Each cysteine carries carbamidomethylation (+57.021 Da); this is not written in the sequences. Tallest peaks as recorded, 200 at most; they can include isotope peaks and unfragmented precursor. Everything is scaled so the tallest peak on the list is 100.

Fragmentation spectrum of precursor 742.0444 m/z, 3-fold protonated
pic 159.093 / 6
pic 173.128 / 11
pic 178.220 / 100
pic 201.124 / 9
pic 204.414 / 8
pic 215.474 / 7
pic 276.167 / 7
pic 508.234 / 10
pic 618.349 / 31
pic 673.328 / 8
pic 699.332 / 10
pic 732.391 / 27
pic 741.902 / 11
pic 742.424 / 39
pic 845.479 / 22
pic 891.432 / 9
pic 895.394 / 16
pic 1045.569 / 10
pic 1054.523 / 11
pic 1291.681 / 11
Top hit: FSDLDLK(+114.04)DMSLINPSSSLK, probability 90%
Modified residues: a diglycine remnant of ubiquitin on K7
Molecular formula: C96H158N24O34S
Monoisotopic mass: 2223.1093 Da
Matched intensity: 27%
From protein: Thiosulfate sulfurtransferase/rhodanese-like domain-containing protein 2 (TSTD2, Q5T7W7)
Position in protein: 20-38
Measured neutral mass: 2223.111 Da
Fragment assignments:
618.35 → y6
673.33 → b6-H2O
732.39 → y7
845.48 → y8
1291.68 → y12

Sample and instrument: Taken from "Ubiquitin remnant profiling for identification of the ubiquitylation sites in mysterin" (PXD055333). The analysed material came from Homo sapiens. Experimental condition: strain: HEK293T; material: cells; genotype: mysterin RING finger mutant (H4014N) overexpression; extract: K-ε-GG ubiquitin remnant peptide enrichment. Protease used: trypsin. Measured on Orbitrap Fusion Lumos (HCD).